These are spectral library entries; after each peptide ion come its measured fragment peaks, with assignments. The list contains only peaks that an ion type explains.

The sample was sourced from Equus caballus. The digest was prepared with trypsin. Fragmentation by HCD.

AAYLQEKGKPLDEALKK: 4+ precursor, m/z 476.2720
143.082 : 48 b(2)
147.113 : 100 y(1)
275.207 : 25 y(2)
457.273 : 30 y(8)++
532.981 : 18 y(14)+++
587.345 : 25 y(15)+++
588.370 : 28 y(5)
703.397 : 32 y(6)
733.919 : 32 y(13)-NH3++
742.420 : 21 y(13)++
798.972 : 24 y(14)++
913.536 : 55 y(8)
ID confidence: confident